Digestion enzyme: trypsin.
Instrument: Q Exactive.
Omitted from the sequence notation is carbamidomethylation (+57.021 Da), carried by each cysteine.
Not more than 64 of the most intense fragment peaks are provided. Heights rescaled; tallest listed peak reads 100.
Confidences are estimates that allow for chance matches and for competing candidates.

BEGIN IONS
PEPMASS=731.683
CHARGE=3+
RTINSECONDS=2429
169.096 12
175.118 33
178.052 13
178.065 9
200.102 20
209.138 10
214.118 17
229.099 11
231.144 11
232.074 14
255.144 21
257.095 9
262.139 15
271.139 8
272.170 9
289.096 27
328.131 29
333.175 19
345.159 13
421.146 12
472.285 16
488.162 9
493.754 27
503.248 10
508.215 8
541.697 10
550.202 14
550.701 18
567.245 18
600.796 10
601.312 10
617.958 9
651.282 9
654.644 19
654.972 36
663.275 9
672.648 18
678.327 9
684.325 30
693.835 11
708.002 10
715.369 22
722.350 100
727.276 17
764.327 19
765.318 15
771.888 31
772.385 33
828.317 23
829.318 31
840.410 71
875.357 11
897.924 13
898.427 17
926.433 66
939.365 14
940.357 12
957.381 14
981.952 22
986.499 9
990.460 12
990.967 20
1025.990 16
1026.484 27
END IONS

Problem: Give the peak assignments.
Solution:
mz,ion
175.118,y1 +R
272.170,y2 +P
472.285,y4 +LS
715.369,y6 +NE
986.499,y8 +RD
493.754,y8++
600.796,y10++ +VD
693.835,y11++ +W
722.350,y12++ +G
771.888,y13++ +V
840.410,y14++ +H
897.924,y15++ +D
926.433,y16++ +G
990.460,y17++ +Q
1025.990,y18++ +A
684.325,y18+++
708.002,y19+++ +A
214.118,b3 +AAA
651.282,b7
255.144,y2-NH3
981.952,y17-NH3++
200.102,AQ internal
271.139,AAQ internal
772.385,y13++ M+1
898.427,y15++ M+1
990.967,y17++ M+1
1026.484,y18++ M+1

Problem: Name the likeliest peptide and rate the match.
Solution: AAAQGDHVGWVDRDNELSPR 0.99
Probably co-isolated: CLACQTCSM(ox)ADK, 2+, precursor 730.78. Ions: y2 262.139, y3 333.175, b3 345.159, y5 567.245, y6 727.276, y7 828.317